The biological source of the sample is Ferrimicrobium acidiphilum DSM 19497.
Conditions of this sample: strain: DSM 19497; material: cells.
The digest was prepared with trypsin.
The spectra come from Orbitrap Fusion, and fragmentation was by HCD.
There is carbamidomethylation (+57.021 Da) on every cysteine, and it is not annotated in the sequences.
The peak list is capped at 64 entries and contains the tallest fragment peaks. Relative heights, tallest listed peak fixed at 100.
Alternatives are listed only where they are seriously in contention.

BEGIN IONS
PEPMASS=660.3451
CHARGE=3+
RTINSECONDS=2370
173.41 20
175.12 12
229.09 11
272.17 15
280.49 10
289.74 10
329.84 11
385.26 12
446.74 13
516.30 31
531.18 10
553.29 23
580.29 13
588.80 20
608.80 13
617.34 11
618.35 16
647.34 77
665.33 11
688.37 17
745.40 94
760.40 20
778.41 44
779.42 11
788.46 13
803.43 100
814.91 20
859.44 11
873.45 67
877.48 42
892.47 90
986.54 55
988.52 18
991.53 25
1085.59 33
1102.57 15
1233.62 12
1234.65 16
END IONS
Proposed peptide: HPTLDTLVNNAGVMMLPR [99%]
PTMs: none | Bonds covered: 12 of 17 | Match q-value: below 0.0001 | Species: Ferrimicrobium acidiphilum | Order not fixed by the main ion series: H1-T6
Peaks accounted for: y1 175.12 | y2 272.17 | y3 385.26 | y4 516.30 | y5 647.34 | y7 803.43 | y9 988.52 | y10 1102.57 | b6 665.33 | b7 778.41 | b8 877.48 | b9 991.53 | b10^2 553.29 | b11^2 588.80 | b12 1233.62 | b7-H2O 760.40 | b11-NH3^2 580.29 | b12-NH3^2 608.80 | internal-NN 229.09
Probably mixed in: KWTATAVDLVFGANSQLR, 3+, precursor 659.69. Ions: y5 617.34 | y6 688.37 | y7 745.40 | b8 873.45 | y8 892.47 | b9 986.54